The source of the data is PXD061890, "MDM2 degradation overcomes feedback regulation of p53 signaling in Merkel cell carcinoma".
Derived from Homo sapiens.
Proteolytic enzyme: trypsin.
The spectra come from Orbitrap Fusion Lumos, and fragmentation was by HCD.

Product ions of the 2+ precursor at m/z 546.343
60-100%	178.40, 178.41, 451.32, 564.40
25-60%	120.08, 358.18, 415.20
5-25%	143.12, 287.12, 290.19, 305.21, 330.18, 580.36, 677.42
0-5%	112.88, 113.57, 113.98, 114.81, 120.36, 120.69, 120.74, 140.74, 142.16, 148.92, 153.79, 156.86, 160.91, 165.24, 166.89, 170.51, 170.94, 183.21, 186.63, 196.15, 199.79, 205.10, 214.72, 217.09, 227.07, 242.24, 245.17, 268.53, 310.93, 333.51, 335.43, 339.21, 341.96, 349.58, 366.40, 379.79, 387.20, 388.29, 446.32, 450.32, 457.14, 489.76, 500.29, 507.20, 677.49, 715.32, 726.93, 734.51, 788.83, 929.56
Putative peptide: [Acetyl]-PAFGLLK[TMTpro] - about even; else [Acetyl]-PAFLGLK[TMTpro] - less likely
The peaks leave doubt about the order of one residue pair.
Measured neutral mass: 1090.671 Da
Fragment annotation (top candidate):
| m/z | ion |
|---|---|
| 564.40 | y2 |
| 451.32 | y1 |
| 120.08 | immonium F |
| 415.20 | b4 |
| 358.18 | b3 |
| 330.18 | a3 |
| 305.21 | whole tag |
| 205.10 | FG internal |
| 677.49 | y3 |
| 387.20 | a4 |
| 734.51 | y4 |